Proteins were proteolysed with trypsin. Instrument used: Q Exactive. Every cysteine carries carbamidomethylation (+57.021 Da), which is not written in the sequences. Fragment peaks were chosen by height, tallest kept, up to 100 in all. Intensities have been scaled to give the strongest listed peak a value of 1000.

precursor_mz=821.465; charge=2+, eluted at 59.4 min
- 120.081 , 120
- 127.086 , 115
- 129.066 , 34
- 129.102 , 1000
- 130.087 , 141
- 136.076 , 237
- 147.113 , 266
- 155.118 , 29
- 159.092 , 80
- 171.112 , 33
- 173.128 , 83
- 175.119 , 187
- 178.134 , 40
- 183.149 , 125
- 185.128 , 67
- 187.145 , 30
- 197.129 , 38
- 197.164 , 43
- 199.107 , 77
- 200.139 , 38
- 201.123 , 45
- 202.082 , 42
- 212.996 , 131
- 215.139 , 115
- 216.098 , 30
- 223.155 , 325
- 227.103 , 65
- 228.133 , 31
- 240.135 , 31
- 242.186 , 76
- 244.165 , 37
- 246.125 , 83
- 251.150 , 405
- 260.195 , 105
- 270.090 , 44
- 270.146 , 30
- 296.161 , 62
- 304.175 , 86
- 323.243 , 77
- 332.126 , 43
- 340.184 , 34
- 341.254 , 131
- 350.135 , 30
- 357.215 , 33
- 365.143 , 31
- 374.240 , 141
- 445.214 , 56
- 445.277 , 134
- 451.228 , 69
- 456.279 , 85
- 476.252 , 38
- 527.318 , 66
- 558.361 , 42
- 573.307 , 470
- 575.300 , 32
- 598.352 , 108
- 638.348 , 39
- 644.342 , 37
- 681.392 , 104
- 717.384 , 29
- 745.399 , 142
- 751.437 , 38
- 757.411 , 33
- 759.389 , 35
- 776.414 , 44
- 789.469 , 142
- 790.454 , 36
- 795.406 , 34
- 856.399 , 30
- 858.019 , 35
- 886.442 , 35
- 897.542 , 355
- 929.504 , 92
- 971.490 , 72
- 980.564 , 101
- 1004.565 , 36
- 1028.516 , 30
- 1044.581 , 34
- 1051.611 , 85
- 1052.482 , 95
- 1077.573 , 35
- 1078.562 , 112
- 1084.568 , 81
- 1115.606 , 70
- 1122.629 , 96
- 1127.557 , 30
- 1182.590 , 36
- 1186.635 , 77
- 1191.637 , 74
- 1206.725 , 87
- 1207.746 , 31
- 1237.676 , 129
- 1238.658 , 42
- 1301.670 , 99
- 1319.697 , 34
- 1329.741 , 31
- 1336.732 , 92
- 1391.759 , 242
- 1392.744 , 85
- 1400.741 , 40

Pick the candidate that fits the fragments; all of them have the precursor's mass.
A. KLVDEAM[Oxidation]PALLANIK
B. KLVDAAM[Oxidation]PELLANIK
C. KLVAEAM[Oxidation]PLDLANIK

Selected: B, KLVDAAM[Oxidation]PELLANIK.

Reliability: very high
Fragment matches: {"y1-18": 129.102, "y1-17": 130.087, "y1": 147.113, "b2": 242.186, "y2": 260.195, "b3-18": 323.243, "PEL internal": 340.184, "b3": 341.254, "y3-17": 357.215, "y3": 374.240, "y4": 445.277, "b4": 456.279, "b5": 527.318, "y5": 558.361, "b6": 598.352, "PELLAN internal": 638.348, "b7-64": 681.392, "b7": 745.399, "y14^2": 757.411, "parent-64^2": 789.469, "y8": 897.542, "b9": 971.490, "y9": 1044.581, "y10-64": 1051.611, "b10": 1084.568, "y10": 1115.606, "y11": 1186.635, "y12-64": 1237.676, "y12": 1301.670, "y13": 1400.741}